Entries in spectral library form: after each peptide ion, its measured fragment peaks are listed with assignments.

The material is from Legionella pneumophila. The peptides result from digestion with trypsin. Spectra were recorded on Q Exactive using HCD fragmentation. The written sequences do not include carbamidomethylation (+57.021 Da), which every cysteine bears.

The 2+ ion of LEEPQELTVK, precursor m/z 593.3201
102.06; 11 [imm. E]
129.10; 11 [y1-H2O]
132.10; 21
143.12; 20
147.11; 18 [y1]
174.09; 17
189.12; 40
202.08; 23
212.51; 19
212.51; 10
215.14; 98 [a2]
226.12; 10 [int. PQ]
242.08; 10
243.13; 100 [b2]
259.09; 11 [int. EE]
285.01; 18
302.36; 23
337.15; 9 [int. EPQ-H2O]
347.23; 18 [y3]
355.07; 44
355.16; 16 [int. EPQ]
372.18; 13 [b3]
391.18; 12
407.74; 23 [y7^2+]
460.31; 15 [y4]
468.25; 12 [int. PQEL]
514.27; 15
589.36; 18 [y5]
682.36; 9
767.45; 18
795.45; 31
814.47; 99 [y7]
828.46; 12
910.48; 13
925.50; 19 [y8-H2O]
943.51; 38 [y8]
984.55; 15
997.51; 22
1054.53; 14
1072.55; 12 [y9]
P(correct): 99%

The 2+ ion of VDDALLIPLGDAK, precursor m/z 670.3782
110.07; 19
120.08; 34
129.10; 15 [y1-H2O]
130.09; 7 [y1-NH3]
136.08; 15
147.11; 13 [y1]
166.09; 10
169.10; 8
173.13; 41
182.08; 8
185.13; 8 [int. AL]
185.16; 7
187.11; 7 [a2]
199.18; 11
201.12; 23 [y2-NH3]
214.48; 27
215.14; 7
218.15; 8 [y2]
244.17; 14
248.16; 7
300.16; 13 [int. DAL]
302.10; 24 [int. DDA]
302.36; 22
320.14; 9
330.13; 19 [b3]
360.03; 7
361.03; 8
383.16; 7 [b4-H2O]
383.19; 14 [int. PLGD]
390.20; 10 [y4]
401.17; 15 [b4]
415.18; 17 [int. DDAL]
486.26; 7 [y5-NH3]
514.25; 9 [b5]
528.27; 8
600.34; 100 [y6]
627.34; 7 [b6]
713.42; 31 [y7]
826.50; 31 [y8]
939.59; 14 [y9]
P(correct): 99%

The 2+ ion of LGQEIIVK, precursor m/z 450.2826
101.07; 28 [imm. Q]
102.06; 5 [imm. E]
110.07; 25
120.08; 11
123.08; 9
129.10; 31 [y1-H2O]
130.09; 19 [y1-NH3]
136.08; 18
143.12; 17 [a2]
147.11; 44 [y1]
169.32; 5
171.11; 32 [b2]
173.13; 6
208.88; 6
214.50; 69
214.51; 9
214.53; 6
243.13; 6 [int. EI]
246.18; 36 [y2]
302.36; 22
302.37; 36
315.13; 17 [int. GQE]
359.27; 24 [y3]
363.02; 5
428.21; 23 [b4]
467.84; 6
472.35; 10 [y4]
541.30; 25 [b5]
575.78; 5
601.39; 9 [y5]
664.38; 5
673.74; 6
705.81; 5
712.43; 10 [y6-NH3]
729.45; 21 [y6]
748.39; 6
766.41; 5
769.19; 5
769.45; 8 [y7-NH3]
786.47; 100 [y7]
P(correct): 99%

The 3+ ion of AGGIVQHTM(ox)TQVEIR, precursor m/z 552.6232
101.07; 77 [a2]
110.07; 48 [imm. H]
129.07; 89 [b2]
129.10; 22
141.07; 17
143.12; 100 [int. GI-CO]
147.11; 11
166.05; 19
171.11; 12 [int. GI]
175.12; 22 [y1]
185.17; 16
186.09; 61 [b3]
214.49; 84
214.50; 62
228.13; 62 [int. VQ]
230.11; 42 [int. TQ]
270.18; 11 [int. GIV]
271.18; 96 [y2-NH3]
288.20; 83 [y2]
299.17; 13 [b4]
302.36; 90
302.37; 36
365.19; 20 [int. VQH]
417.25; 38 [y3]
516.31; 42 [y4]
535.97; 11
556.78; 14 [y9-H2O^2+]
565.79; 42 [y9^2+]
592.32; 12
647.35; 16 [y11-CH4SO^2+]
679.35; 38 [y11^2+]
745.42; 49 [y6]
761.38; 17
828.46; 14 [y7-CH4SO]
929.51; 23 [y8-CH4SO]
944.66; 11
993.50; 41 [y8]
1066.56; 14 [y9-CH4SO]
1119.61; 11
1130.56; 20 [y9]
P(correct): 99%